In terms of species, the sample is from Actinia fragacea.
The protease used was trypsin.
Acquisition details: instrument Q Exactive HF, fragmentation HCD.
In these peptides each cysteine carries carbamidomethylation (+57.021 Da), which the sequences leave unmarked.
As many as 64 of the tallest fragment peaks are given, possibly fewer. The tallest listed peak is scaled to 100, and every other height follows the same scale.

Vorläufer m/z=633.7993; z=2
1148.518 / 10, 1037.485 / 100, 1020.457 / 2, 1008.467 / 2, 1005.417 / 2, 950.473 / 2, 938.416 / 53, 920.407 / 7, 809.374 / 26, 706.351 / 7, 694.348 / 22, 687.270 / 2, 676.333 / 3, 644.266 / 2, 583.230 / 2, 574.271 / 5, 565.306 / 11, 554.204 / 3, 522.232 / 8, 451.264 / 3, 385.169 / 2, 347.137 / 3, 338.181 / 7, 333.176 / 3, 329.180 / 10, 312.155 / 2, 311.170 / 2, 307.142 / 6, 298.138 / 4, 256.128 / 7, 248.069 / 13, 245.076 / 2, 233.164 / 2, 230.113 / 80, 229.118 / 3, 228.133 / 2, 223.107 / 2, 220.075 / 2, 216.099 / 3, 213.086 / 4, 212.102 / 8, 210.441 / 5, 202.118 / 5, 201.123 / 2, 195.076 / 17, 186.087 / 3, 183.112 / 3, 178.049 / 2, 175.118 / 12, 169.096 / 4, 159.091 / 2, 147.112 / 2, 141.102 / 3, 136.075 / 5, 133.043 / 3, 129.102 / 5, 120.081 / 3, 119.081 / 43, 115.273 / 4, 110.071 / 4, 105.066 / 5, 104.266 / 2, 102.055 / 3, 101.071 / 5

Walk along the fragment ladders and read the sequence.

Precursor at m/z 633.7993 and 2+, hence neutral mass 1265.584 Da.

y series, reading in from the C-terminus, initial value water plus a proton (19.018):
y1 175.118: +156.100 = R
y2 338.181: +163.063 = Y
y3 451.264: +113.083 = L/I
y4 565.306: +114.042 = N
y5 694.348: +129.042 = E
y6 809.374: +115.026 = D
y7 938.416: +129.042 = E
y8 1037.485: +99.069 = V
Gap between the last y ion and the whole peptide (MH+): 229.11 = a gap (could be Q + T, in either order)

b series, N-terminal end first, starting from the mass of a proton (1.007):
b2 230.113: +229.106 = a gap (could be Q + T, in either order)
b3 329.180: +99.067 = V

Putting the steps together: <gap 229.106>VEDENLYR. This is not a full sequence. I and L are not distinguished.

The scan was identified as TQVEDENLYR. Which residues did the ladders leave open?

TQ weighs 229.106, for the gap of 229.106.
Total: 1265.589 Da calculated, 1265.584 Da from the precursor.

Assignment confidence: high
Fragment matches:
- immonium Q, 101.071
- immonium E, 102.055
- immonium Y, 136.075
- y1, 175.118
- int(VE-CO), 201.123
- a2, 202.118
- b2-H2O, 212.102
- b2-NH3, 213.086
- int(QV), 228.133
- int(VE), 229.118
- b2, 230.113
- int(ED), 245.076
- b3-H2O, 311.170
- b3-NH3, 312.155
- b3, 329.180
- y2, 338.181
- y3, 451.264
- y4, 565.306
- y9-H2O 2+, 574.271
- y5-H2O, 676.333
- y5, 694.348
- y6, 809.374
- y7-H2O, 920.407
- y7, 938.416
- y8-NH3, 1020.457
- y8, 1037.485
- y9-NH3, 1148.518